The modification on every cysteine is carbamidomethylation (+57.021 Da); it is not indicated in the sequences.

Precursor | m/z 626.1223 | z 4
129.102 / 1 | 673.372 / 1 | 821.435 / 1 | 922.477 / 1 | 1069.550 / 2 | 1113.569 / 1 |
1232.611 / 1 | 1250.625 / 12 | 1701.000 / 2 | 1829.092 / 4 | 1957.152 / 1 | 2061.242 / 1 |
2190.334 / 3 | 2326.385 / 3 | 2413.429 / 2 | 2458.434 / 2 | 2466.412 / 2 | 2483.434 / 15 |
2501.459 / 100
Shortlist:
1. SSHKTFRIKRFLAKKQKQNR [low]
Annotation: 673.372 is y5 | 2190.334 is y17 | 1701.000 is b14 | 1829.092 is b15 | 1957.152 is b16 | 2501.459 is p

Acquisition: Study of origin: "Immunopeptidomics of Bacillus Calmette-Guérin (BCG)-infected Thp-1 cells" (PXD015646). The sample: organism: Homo sapiens infected with Mycobacterium bovis BCG; strain: THP-1; material: macrophage-like cells (PMA-differentiated); treatment: infection with BCG-GFP; extract: HLA class I-bound peptides (W6/32 immunoprecipitation); fraction: pooled even HPLC fractions. No protease digestion was performed before the peptides were measured. Instrument used: Orbitrap Fusion Lumos.